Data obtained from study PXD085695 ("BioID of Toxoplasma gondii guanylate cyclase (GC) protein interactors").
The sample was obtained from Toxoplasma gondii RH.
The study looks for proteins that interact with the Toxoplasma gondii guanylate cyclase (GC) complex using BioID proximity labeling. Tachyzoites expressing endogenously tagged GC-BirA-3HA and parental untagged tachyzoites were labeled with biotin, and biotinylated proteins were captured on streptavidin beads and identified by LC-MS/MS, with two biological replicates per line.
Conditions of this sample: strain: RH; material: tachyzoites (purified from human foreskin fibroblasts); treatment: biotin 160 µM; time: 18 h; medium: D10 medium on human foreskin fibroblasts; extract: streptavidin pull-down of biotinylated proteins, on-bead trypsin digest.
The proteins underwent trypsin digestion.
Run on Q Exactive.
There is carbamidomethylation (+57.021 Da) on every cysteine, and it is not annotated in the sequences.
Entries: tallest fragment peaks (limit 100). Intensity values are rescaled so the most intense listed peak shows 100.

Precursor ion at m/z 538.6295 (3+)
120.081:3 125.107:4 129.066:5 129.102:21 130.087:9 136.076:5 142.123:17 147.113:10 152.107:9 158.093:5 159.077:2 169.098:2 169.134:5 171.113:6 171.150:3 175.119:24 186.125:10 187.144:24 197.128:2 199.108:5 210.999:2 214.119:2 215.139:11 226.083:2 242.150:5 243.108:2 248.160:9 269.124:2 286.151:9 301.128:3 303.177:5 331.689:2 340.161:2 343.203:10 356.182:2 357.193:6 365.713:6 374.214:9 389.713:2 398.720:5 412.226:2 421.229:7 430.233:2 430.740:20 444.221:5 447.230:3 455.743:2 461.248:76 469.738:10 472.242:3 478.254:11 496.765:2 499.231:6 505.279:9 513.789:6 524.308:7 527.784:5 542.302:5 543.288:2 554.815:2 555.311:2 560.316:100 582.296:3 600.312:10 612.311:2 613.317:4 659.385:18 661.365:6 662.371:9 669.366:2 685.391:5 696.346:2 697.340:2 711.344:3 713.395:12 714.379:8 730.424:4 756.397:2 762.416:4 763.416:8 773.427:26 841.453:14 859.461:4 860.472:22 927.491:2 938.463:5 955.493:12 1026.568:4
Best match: GKREELQNVVSAQR (prob. 0.99)
Explained intensity: 54%
Bond coverage: 10 of 13
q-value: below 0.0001
Taxon: Toxoplasma gondii
Neutral mass: 1612.867 Da
Order taken from the database: G1-K2, R3-E5
Matched peaks: 560.316 (y5) | 461.248 (y4) | 773.427 (y7) | 175.119 (y1) | 659.385 (y6) | 841.453 (b7) | 955.493 (b8) | 713.395 (b6) | 478.254 (b8^2) | 600.312 (b5) | 469.738 (b8-17^2) | 186.125 (b2) | 374.214 (y3) | 286.151 (y2-17) | 421.229 (b7^2) | 357.193 (y3-17) | 938.463 (b8-17) | 444.221 (y4-17) | 303.177 (y2) | 542.302 (y5-18) | 242.150 (LQ internal) | 158.093 (y1-17) | 527.784 (b9^2) | 582.296 (b5-18) | 412.226 (b7-18^2) | 756.397 (y7-17) | 243.108 (QN internal) | 214.119 (NV internal) | 543.288 (y5-17) | 159.077 (SA internal) | 169.098 (b2-17)